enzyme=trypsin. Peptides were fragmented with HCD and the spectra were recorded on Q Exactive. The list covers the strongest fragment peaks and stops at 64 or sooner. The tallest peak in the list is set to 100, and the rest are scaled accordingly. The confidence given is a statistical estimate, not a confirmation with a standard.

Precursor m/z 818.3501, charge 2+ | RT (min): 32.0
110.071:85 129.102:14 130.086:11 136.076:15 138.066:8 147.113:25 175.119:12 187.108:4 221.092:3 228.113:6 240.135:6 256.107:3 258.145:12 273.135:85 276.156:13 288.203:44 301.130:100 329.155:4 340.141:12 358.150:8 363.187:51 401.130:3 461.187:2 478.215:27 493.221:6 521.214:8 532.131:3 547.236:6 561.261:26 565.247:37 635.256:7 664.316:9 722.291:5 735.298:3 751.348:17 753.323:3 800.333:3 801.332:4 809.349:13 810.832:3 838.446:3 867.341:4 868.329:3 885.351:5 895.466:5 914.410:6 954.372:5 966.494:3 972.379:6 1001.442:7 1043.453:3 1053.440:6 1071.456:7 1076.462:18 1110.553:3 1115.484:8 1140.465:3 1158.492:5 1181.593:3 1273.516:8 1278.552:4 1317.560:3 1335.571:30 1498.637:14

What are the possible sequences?
HYGYNSYSVSN[+0.9840]SEK - 99%

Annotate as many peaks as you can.
147.113: y1 +K
276.156: y2 +E
363.187: y3 +S
478.215: y4 +N[+0.9840]
565.247: y5 +S
664.316: y6 +V
751.348: y7 +S
914.410: y8 +Y
1001.442: y9 +S
1115.484: y10 +N
1278.552: y11 +Y
1335.571: y12 +G
1498.637: y13 +Y
301.130: b2 +HY
358.150: b3 +G
521.214: b4 +Y
635.256: b5 +N
722.291: b6 +S
885.351: b7 +Y
972.379: b8 +S
1071.456: b9 +V
1158.492: b10 +S
1273.516: b11 +N[+0.9840]
129.102: y1-H2O
130.086: y1-NH3
258.145: y2-H2O
461.187: y4-NH3
547.236: y5-H2O
1317.560: y12-H2O
340.141: b3-H2O
867.341: b7-H2O
868.329: b7-NH3
954.372: b8-H2O
1053.440: b9-H2O
1140.465: b10-H2O
273.135: a2
493.221: a4
1043.453: a9
809.349: parent-H2O++
187.108: internal SV
221.092: internal YG
110.071: Imm-H
136.076: Imm-Y

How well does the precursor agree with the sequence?
theoretical_mz=818.3497; error=+0.5 ppm.